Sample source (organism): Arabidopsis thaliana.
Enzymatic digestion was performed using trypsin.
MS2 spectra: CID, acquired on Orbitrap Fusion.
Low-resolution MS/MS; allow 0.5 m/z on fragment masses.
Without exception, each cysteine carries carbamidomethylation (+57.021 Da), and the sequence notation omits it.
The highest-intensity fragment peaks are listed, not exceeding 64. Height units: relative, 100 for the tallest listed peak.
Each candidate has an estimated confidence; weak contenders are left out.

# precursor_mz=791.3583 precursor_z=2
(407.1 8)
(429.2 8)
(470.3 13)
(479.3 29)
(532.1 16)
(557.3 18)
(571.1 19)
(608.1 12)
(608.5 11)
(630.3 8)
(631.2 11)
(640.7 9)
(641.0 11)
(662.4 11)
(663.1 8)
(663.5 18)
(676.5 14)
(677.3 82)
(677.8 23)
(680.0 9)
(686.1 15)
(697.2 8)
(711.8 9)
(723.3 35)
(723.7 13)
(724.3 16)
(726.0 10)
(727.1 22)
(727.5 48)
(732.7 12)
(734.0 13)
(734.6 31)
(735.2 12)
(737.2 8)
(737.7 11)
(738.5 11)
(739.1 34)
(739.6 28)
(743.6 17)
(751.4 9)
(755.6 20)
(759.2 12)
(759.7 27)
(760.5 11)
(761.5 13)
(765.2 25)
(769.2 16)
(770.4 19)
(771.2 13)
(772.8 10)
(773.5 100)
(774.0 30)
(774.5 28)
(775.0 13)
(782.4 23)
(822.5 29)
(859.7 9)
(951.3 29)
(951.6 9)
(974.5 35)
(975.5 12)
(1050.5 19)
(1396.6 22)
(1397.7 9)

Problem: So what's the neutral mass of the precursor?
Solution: It comes to 1580.702 Da, via (m/z − 1.00728) × 2.

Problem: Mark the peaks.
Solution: y5 (479.3) | y6 +E (608.1) | y7 +D (723.3) | y8 +V (822.5) | y9 +E (951.3) | y10 +V (1050.5) | y13 +GCE (1396.6) | b5 (532.1) | b6 +V (631.2) | b9 +EVD (974.5) | p-18^2 (782.4) | b9 isotope (975.5) | y13 isotope (1397.7)

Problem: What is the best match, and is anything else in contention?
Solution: GKGCEVEVDESGSTK
Certainty: high, 99%

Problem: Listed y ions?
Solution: y5, y6, y7, y8, y9, y10 and y13.

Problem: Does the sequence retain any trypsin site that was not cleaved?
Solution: Yes, 1: after K2.